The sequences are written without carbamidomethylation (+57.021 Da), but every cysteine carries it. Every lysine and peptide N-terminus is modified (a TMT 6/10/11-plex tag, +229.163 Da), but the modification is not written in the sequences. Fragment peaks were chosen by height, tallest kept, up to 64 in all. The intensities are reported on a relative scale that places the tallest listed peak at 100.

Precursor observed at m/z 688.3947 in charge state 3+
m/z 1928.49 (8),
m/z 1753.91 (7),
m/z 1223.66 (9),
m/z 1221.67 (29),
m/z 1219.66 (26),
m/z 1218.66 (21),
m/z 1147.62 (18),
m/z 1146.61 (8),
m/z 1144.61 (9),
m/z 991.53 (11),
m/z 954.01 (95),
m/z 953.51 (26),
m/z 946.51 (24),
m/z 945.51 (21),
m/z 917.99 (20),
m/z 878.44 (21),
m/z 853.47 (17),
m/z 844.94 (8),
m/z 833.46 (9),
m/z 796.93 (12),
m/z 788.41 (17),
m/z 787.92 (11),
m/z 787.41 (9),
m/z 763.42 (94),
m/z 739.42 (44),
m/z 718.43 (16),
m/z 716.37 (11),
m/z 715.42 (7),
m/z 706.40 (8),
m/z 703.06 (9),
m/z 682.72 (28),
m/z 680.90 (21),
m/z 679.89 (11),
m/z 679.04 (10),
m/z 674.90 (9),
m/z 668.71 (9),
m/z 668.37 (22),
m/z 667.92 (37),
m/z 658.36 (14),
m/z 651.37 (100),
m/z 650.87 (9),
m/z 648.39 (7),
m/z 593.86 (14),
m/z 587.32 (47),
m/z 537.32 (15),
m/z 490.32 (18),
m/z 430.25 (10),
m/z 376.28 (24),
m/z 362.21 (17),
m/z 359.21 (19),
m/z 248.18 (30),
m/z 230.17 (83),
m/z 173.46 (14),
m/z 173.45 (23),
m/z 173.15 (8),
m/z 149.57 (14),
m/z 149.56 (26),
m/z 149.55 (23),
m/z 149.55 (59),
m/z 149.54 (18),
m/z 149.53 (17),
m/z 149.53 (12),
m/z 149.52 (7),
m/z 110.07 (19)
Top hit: EINEKIDGSENK
Conf.: 0.90
Calculated mass: 2062.1515 Da; Mass error: +5.2 ppm; Backbone bonds with an ion: 9 of 11; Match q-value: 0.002; Protein match: A-kinase anchor protein 3 (AKAP3, O75969); Residues: 142-153; Species: Homo sapiens; Precursor neutral mass: 2062.162 Da; Order not shown by the fragments: I2-N3, S9-E10
Explained peaks:
m/z 1928.49 (8) <unassigned>,
m/z 1753.91 (7) <unassigned>,
m/z 1223.66 (9) <unassigned>,
m/z 1221.67 (29) <unassigned>,
m/z 1219.66 (26) <unassigned>,
m/z 1218.66 (21) <unassigned>,
m/z 1147.62 (18) <unassigned>,
m/z 1146.61 (8) <unassigned>,
m/z 1144.61 (9) <unassigned>,
m/z 991.53 (11) <y(7)>,
m/z 954.01 (95) <unassigned>,
m/z 953.51 (26) <unassigned>,
m/z 946.51 (24) <unassigned>,
m/z 945.51 (21) <unassigned>,
m/z 917.99 (20) <unassigned>,
m/z 878.44 (21) <y(6)>,
m/z 853.47 (17) <unassigned>,
m/z 844.94 (8) <unassigned>,
m/z 833.46 (9) <unassigned>,
m/z 796.93 (12) <unassigned>,
m/z 788.41 (17) <unassigned>,
m/z 787.92 (11) <y(10)-17^2>,
m/z 787.41 (9) <unassigned>,
m/z 763.42 (94) <y(5)>,
m/z 739.42 (44) <y(9)^2>,
m/z 718.43 (16) <unassigned>,
m/z 716.37 (11) <unassigned>,
m/z 715.42 (7) <int. EKID>,
m/z 706.40 (8) <y(4)>,
m/z 703.06 (9) <unassigned>,
m/z 682.72 (28) <precursor-17^3>,
m/z 680.90 (21) <unassigned>,
m/z 679.89 (11) <unassigned>,
m/z 679.04 (10) <unassigned>,
m/z 674.90 (9) <y(8)^2>,
m/z 668.71 (9) <unassigned>,
m/z 668.37 (22) <unassigned>,
m/z 667.92 (37) <unassigned>,
m/z 658.36 (14) <unassigned>,
m/z 651.37 (100) <unassigned>,
m/z 650.87 (9) <unassigned>,
m/z 648.39 (7) <unassigned>,
m/z 593.86 (14) <unassigned>,
m/z 587.32 (47) <unassigned>,
m/z 537.32 (15) <unassigned>,
m/z 490.32 (18) <y(2)>,
m/z 430.25 (10) <unassigned>,
m/z 376.28 (24) <y(1)>,
m/z 362.21 (17) <unassigned>,
m/z 359.21 (19) <b(1)>,
m/z 248.18 (30) <unassigned>,
m/z 230.17 (83) <whole tag>,
m/z 173.46 (14) <unassigned>,
m/z 173.45 (23) <unassigned>,
m/z 173.15 (8) <unassigned>,
m/z 149.57 (14) <unassigned>,
m/z 149.56 (26) <unassigned>,
m/z 149.55 (23) <unassigned>,
m/z 149.55 (59) <unassigned>,
m/z 149.54 (18) <unassigned>,
m/z 149.53 (17) <unassigned>,
m/z 149.53 (12) <unassigned>,
m/z 149.52 (7) <unassigned>,
m/z 110.07 (19) <unassigned>
Another precursor seems to contribute: AELDEVNK [z=2] - b(2) 430.25, b(4) 658.36, y(4) 718.43, b(5) 787.41, y(5) 833.46

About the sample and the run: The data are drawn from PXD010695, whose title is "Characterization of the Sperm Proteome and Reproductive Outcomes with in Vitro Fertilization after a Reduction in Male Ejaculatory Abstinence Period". The sample derives from Homo sapiens. Sample conditions: material: sperm from semen; clinical group: normal. The peptides result from digestion with trypsin. Instrument = Orbitrap Fusion; fragmentation = HCD.